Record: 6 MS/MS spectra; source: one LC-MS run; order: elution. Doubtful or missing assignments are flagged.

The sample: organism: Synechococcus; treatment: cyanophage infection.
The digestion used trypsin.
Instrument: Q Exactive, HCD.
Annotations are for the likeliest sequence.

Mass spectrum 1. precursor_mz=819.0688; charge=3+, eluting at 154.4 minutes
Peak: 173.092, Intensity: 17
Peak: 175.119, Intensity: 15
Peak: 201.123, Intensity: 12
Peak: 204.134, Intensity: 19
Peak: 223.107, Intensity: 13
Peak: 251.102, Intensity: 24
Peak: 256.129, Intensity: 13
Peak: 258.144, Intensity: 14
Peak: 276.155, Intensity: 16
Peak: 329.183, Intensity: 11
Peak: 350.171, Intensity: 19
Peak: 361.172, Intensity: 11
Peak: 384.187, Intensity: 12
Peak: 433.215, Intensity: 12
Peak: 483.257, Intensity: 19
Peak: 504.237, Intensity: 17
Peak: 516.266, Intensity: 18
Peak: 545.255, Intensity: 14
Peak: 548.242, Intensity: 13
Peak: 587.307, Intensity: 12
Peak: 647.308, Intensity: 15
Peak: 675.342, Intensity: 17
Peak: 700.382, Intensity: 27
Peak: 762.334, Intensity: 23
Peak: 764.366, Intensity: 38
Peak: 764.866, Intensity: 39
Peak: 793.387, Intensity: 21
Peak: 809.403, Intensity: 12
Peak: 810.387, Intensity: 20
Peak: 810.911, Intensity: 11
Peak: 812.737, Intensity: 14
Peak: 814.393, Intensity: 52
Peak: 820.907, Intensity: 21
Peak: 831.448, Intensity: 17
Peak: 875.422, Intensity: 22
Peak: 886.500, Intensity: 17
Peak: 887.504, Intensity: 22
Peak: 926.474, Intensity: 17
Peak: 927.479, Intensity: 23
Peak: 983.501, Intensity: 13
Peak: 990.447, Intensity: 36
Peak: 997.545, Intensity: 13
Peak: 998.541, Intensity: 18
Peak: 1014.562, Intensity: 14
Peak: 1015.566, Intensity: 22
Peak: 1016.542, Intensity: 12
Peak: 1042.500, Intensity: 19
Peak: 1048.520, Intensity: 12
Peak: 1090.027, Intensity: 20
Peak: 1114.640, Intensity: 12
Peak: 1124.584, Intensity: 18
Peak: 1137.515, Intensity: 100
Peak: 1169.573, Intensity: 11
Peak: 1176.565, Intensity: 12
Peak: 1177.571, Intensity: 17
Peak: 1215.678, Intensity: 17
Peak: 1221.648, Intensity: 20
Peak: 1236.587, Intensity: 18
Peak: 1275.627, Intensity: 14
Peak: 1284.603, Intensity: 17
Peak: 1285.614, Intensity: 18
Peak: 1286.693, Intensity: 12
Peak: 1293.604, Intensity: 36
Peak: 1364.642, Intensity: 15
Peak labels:
276.155 y2 +EK
545.255 y5 +GPD
814.393 y8 +PTA
927.479 y9 +L
1042.500 y10 +D
1285.614 y12 +DK
764.866 y14²⁺ +GW
201.123 b3²⁺ +MLR
700.382 b6 +GEL
926.474 b8 +PE
983.501 b9 +G
1169.573 b10 +W
1284.603 b11 +D
764.366 b13²⁺ +KD
820.907 b14²⁺ +L
1090.027 b20²⁺
258.144 y2-H2O
350.171 y7-H2O²⁺
812.737 precursor-H2O³⁺
Proposed peptide: MLRGELPEGWDKDLPTAGPDEK via the M+1 peak [99%]

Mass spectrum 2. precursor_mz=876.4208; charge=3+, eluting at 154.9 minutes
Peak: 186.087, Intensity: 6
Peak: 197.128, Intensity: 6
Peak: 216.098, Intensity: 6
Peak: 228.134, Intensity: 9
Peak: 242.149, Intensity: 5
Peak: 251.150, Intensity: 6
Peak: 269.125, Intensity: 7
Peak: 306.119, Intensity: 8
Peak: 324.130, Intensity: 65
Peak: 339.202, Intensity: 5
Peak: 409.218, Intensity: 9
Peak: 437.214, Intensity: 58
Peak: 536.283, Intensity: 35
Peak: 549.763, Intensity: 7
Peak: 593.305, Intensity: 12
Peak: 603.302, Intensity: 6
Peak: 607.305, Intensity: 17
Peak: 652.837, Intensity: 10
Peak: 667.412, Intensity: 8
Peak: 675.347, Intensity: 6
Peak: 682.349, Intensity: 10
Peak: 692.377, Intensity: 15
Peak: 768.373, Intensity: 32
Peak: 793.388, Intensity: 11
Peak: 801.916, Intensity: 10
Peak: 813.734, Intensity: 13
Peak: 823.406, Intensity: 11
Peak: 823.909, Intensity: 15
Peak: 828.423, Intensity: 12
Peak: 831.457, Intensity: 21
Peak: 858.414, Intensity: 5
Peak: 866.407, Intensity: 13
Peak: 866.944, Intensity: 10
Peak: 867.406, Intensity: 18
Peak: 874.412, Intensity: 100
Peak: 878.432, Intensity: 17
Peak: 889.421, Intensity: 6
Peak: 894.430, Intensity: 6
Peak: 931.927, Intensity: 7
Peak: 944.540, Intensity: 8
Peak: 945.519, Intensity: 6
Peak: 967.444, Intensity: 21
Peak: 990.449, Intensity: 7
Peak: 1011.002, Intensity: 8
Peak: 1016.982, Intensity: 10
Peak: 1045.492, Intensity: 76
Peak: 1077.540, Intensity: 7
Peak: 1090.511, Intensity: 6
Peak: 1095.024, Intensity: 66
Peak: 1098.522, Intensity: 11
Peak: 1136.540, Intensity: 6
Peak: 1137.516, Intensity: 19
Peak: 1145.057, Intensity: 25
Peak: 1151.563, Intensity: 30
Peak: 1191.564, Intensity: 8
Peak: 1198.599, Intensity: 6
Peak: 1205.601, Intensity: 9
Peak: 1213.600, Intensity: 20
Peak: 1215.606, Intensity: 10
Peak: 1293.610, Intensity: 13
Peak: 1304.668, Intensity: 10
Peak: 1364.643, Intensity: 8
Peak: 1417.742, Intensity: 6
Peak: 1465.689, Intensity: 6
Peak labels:
682.349 y12²⁺
768.373 y14²⁺ +GD
874.412 y16²⁺ +PD
931.927 y17²⁺ +D
967.444 y18²⁺ +A
1016.982 y19²⁺ +V
1045.492 y20²⁺ +G
1095.024 y21²⁺ +V
1151.563 y22²⁺ +L
813.734 y23³⁺ +H
324.130 b3 +DAH
437.214 b4 +L
536.283 b5 +V
593.305 b6 +G
692.377 b7 +V
878.432 b9 +AD
1090.511 b11 +PD
306.119 b3-H2O
409.218 a4
228.134 internal-GVA
242.149 internal-GAL
251.150 internal-HL
Proposed peptide: DAHLVGVADPDGDRGALAVEQFGC(+57.02)R via the M+2 peak [90%]

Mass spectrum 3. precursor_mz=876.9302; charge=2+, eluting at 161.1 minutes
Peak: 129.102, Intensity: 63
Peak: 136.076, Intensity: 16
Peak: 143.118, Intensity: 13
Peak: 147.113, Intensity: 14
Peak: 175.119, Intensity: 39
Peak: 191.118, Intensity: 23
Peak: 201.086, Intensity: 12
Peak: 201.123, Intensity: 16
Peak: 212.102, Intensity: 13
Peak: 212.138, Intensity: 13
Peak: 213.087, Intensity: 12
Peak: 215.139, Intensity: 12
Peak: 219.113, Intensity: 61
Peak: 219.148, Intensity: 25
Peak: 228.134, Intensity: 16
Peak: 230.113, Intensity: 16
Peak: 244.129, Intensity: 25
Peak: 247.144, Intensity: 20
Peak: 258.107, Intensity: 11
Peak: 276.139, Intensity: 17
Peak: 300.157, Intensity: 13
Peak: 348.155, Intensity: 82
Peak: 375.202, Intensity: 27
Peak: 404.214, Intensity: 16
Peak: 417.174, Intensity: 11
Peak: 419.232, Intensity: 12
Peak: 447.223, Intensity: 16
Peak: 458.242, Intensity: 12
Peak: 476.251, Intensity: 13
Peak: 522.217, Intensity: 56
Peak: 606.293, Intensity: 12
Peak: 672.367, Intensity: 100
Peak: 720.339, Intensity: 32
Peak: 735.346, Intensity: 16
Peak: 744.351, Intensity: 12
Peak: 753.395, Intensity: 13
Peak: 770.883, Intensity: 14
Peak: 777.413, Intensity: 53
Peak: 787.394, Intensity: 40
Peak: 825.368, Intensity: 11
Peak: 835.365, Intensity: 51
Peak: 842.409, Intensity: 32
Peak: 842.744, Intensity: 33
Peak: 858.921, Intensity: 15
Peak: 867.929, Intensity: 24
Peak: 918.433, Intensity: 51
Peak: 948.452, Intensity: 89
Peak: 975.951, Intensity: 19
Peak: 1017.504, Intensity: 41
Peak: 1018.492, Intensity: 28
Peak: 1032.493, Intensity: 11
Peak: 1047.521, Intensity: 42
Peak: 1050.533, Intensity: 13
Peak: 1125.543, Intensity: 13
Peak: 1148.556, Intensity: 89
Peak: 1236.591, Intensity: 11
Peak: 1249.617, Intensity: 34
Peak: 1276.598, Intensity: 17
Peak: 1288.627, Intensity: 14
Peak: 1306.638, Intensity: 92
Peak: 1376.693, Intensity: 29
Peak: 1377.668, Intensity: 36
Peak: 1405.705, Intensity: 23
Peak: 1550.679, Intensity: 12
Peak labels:
175.119 y1 +R
672.367 y6
787.394 y7 +D
918.433 y8 +M
1017.504 y9 +V
1276.598 y11 +QM
247.144 b2 +FV
375.202 b3 +Q
476.251 b4 +T
735.346 b6 +QM
744.351 y13-H2O²⁺
458.242 b4-H2O
219.148 a2
Proposed peptide: FVQTQMVMDPSALER via the M+1 peak [99%]

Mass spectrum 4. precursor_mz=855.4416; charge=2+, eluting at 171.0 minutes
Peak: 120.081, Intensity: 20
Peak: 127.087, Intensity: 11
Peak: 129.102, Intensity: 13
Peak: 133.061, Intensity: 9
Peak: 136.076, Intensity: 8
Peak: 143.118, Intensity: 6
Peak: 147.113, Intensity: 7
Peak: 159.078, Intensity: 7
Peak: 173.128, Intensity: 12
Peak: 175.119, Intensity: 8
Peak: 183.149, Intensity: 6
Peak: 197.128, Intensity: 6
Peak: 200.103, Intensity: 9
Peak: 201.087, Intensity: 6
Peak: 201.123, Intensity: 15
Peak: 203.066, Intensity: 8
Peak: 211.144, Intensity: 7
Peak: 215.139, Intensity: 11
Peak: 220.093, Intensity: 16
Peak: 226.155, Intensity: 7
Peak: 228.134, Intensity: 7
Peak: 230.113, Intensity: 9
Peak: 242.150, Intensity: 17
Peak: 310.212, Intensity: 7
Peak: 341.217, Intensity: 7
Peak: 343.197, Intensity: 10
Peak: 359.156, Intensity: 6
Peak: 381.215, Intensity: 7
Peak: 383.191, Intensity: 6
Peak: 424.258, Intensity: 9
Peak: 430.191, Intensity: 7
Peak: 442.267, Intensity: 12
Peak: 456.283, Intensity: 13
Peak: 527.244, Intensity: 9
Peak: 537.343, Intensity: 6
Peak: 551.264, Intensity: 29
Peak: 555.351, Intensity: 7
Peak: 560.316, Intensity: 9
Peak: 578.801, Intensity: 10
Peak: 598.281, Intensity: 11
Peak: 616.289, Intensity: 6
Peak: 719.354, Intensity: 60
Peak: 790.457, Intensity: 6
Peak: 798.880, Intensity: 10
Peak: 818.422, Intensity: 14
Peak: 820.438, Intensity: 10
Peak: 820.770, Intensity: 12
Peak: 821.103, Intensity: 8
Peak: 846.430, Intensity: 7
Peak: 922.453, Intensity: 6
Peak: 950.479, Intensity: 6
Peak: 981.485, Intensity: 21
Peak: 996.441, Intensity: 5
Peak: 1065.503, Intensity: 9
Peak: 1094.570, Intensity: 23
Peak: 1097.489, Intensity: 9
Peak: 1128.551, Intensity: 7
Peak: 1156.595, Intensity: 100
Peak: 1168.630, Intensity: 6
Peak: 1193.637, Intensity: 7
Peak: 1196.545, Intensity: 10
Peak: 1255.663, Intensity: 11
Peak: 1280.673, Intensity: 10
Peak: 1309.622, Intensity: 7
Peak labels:
147.113 y1 +K
551.264 y4 +PFC(+57.02)
719.354 y6 +PA
818.422 y7 +V
981.485 y8 +Y
1094.570 y9 +I
1193.637 y10 +V
1280.673 y11 +S
159.078 b2 +TG
230.113 b3 +A
359.156 b4 +E
430.191 b5 +A
616.289 b7 +SV
129.102 y1-H2O
598.281 b7-H2O
846.430 precursor-H2O²⁺
120.081 F immonium
136.076 Y immonium
Proposed peptide: TGAEASVIYVPAPFC(+57.02)K [90%]

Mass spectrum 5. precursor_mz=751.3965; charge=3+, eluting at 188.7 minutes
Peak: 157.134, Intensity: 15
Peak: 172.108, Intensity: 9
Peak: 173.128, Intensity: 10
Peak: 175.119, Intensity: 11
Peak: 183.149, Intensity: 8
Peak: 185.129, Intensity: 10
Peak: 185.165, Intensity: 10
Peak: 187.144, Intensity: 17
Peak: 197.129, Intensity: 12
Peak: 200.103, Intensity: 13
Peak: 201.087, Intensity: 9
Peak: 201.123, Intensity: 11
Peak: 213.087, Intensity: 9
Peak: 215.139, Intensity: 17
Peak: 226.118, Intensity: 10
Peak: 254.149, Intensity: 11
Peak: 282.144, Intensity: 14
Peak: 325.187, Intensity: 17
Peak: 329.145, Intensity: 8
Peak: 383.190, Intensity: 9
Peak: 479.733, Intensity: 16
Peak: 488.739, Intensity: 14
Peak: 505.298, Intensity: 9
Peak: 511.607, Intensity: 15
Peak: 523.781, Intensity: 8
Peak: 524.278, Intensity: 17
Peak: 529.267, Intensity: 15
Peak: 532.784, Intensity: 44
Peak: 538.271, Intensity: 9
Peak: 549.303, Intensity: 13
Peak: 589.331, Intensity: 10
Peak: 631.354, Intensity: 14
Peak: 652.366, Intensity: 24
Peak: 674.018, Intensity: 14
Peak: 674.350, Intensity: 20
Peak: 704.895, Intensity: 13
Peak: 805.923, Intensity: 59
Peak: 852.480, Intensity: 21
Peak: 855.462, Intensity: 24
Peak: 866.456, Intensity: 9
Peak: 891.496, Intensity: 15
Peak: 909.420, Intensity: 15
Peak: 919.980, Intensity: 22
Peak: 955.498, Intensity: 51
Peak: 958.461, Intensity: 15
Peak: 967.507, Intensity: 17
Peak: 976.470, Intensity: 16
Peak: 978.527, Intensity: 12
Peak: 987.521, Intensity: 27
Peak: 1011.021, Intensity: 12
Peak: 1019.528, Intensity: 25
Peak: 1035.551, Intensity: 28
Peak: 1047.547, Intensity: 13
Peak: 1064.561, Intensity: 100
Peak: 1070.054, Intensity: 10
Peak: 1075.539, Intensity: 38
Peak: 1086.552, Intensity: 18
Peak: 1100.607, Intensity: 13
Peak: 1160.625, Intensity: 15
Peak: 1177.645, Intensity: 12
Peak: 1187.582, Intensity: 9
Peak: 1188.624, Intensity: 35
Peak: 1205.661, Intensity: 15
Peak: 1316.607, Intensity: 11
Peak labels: no ion series assigned
Proposed peptide: no peptide assigned

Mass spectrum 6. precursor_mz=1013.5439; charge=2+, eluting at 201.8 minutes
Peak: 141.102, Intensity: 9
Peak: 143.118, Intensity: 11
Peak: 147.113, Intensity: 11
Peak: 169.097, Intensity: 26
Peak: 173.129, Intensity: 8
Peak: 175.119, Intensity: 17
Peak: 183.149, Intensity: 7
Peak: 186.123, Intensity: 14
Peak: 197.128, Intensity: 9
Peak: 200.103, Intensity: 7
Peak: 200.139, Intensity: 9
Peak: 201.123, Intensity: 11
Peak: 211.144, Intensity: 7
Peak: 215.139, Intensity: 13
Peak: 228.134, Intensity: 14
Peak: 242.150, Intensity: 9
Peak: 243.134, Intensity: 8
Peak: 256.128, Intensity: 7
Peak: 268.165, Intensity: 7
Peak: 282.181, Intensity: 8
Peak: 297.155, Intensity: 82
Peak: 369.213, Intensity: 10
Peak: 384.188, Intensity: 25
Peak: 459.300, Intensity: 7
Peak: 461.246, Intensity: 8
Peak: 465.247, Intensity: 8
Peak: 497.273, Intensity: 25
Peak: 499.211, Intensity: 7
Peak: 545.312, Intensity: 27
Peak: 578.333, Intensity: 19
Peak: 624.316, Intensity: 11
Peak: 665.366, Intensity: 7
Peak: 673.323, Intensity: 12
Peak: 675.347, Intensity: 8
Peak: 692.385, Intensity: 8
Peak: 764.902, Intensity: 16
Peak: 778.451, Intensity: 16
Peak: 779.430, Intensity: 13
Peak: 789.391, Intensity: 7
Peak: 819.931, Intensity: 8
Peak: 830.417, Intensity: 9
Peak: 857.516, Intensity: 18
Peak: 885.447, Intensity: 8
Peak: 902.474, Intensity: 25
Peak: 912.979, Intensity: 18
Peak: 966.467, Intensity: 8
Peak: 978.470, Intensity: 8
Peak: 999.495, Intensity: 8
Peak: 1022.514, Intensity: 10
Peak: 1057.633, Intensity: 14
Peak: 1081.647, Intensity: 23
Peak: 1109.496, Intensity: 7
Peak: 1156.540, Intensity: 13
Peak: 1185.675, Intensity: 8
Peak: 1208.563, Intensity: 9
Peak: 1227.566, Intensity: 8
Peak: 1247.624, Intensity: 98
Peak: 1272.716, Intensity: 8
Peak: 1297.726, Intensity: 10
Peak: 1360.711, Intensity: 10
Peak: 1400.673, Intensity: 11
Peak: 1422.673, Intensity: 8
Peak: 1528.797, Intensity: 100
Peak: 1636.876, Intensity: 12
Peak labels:
147.113 y1 +K
545.312 y5
692.385 y6 +F
1022.514 y9 +GWS
1247.624 y11 +PQ
624.316 y11²⁺
1360.711 y12 +L
1528.797 y14 +PA
764.902 y14²⁺
912.979 y17²⁺ +PAQ
201.123 b2 +IS
369.213 b4 +PA
497.273 b5 +Q
665.366 b7 +PA
778.451 b8 +L
200.139 y2-H2O
675.347 y6-NH3
819.931 y15-H2O²⁺
173.129 a2
141.102 internal-PA-CO
169.097 internal-PA
183.149 internal-LP-CO
197.128 internal-PV
200.103 internal-AQ
211.144 internal-LP
256.128 internal-SPA
282.181 internal-PAL
297.155 internal-PAQ
384.188 internal-SPAQ
465.247 internal-PAQPA
578.333 internal-PAQPAL
Proposed peptide: ISPAQPALPQGWSFPVMAK via the M+1 peak [90%]